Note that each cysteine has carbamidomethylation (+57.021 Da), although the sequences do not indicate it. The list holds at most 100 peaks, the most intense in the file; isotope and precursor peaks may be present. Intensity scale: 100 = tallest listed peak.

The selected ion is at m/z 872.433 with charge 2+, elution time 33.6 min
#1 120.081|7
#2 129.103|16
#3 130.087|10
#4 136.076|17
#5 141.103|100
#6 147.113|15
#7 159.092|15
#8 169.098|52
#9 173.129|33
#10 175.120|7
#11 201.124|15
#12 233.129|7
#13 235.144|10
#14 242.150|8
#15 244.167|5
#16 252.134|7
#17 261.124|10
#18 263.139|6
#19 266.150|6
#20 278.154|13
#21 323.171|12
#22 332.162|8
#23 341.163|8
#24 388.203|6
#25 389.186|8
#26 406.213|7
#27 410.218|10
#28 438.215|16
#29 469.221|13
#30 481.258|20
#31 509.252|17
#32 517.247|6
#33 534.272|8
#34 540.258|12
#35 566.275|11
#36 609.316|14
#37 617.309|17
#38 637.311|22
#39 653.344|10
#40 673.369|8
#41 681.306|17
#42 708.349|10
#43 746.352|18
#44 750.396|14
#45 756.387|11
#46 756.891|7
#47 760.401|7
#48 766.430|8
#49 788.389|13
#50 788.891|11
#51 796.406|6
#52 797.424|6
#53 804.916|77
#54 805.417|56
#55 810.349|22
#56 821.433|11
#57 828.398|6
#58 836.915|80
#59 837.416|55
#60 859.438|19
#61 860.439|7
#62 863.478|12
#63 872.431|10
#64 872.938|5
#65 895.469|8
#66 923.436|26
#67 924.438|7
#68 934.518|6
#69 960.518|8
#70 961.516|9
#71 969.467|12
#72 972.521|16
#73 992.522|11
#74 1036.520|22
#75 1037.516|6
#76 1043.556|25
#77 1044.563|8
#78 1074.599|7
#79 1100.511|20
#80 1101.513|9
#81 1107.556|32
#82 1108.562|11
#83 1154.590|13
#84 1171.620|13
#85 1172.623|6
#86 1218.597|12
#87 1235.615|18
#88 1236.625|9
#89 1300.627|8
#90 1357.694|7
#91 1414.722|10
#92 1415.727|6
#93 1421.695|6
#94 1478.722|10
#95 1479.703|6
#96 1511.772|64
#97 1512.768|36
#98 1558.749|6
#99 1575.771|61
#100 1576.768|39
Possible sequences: {"APPGWQALLEM(+15.99)QQMK": "high"}
Modified residues: oxidation on M11
Formula: C77H122N20O22S2
Monoisotopic mass: 1742.8484 Da
Share of listed intensity explained: 81%
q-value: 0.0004
Observed mass: 1742.851 Da
Fragment assignments: 129.103 [y1-H2O] | 130.087 [y1-NH3] | 141.103 [a2] | 147.113 [y1] | 159.092 [Imm-W] | 169.098 [b2] | 252.134 [PPG internal] | 261.124 [y2-NH3] | 266.150 [b3] | 278.154 [y2] | 323.171 [b4] | 341.163 [PGW internal] | 388.203 [y3-H2O] | 389.186 [y3-NH3] | 406.213 [y3] | 438.215 [PPGW internal] | 469.221 [PGWQ internal] | 481.258 [a5] | 509.252 [b5] | 517.247 [y4-NH3] | 534.272 [y4] | 540.258 [PGWQA internal] | 566.275 [PPGWQ internal] | 609.316 [a6] | 617.309 [y5-CH4SO] | 637.311 [b6] | 653.344 [PGWQAL internal] | 681.306 [y5] | 708.349 [b7] | 746.352 [y6-CH4SO] | 756.387 [y13-CH4SO++] | 756.891 [y13-CH4SO++ 13C] | 788.389 [y13++] | 788.891 [y13++ 13C] | 804.916 [y14-CH4SO++] | 805.417 [y14-CH4SO++ 13C] | 810.349 [y6] | 821.433 [b8] | 828.398 [y14-NH3++] | 836.915 [y14++] | 837.416 [y14++ 13C] | 859.438 [y7-CH4SO] | 860.439 [y7-CH4SO 13C] | 872.431 [parent++] | 872.938 [parent++ 13C] | 923.436 [y7] | 924.438 [y7 13C] | 934.518 [b9] | 972.521 [y8-CH4SO] | 1036.520 [y8] | 1037.516 [y8 13C] | 1043.556 [y9-CH4SO] | 1044.563 [y9-CH4SO 13C] | 1107.556 [y9] | 1108.562 [y9 13C] | 1171.620 [y10-CH4SO] | 1172.623 [y10-CH4SO 13C] | 1218.597 [y10-NH3] | 1235.615 [y10] | 1236.625 [y10 13C] | 1357.694 [y11-CH4SO] | 1414.722 [y12-CH4SO] | 1415.727 [y12-CH4SO 13C] | 1421.695 [y11] | 1478.722 [y12] | 1511.772 [y13-CH4SO] | 1512.768 [y13-CH4SO 13C] | 1558.749 [y13-NH3] | 1575.771 [y13] | 1576.768 [y13 13C]

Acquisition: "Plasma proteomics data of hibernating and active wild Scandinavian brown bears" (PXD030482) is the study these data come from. The biological material was derived from Ursus arctos arctos. EDTA plasma denatured with deoxycholate, reduced, alkylated, 50K MWCO filtration, permeate trypsin digested, StageTip desalted; nanoLC (C18, 60 min gradient) Q Exactive HF, data-dependent top-20 HCD, positive mode. The sample was digested using trypsin. Instrument and fragmentation method: Q Exactive HF, HCD.